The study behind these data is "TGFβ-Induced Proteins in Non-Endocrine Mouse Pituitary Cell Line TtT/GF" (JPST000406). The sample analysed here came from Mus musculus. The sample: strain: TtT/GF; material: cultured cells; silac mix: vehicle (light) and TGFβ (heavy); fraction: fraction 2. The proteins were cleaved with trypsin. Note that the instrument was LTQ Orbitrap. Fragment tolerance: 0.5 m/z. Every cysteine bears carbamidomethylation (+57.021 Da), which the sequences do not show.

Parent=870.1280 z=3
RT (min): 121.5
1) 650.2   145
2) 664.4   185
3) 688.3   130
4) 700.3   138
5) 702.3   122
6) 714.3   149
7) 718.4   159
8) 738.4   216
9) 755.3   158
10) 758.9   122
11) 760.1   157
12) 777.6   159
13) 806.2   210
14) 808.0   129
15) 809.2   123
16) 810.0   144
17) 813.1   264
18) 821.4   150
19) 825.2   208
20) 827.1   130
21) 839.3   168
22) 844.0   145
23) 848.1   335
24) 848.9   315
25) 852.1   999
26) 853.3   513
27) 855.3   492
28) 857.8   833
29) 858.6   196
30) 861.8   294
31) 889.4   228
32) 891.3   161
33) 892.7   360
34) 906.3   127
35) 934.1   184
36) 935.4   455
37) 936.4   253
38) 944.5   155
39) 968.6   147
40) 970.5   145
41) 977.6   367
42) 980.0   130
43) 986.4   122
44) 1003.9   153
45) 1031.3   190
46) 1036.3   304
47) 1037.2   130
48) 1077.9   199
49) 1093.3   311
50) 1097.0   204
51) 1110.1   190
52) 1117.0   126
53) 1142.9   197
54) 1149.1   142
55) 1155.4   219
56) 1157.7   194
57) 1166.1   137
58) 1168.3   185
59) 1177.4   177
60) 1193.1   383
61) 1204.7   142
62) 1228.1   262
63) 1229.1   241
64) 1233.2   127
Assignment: unidentified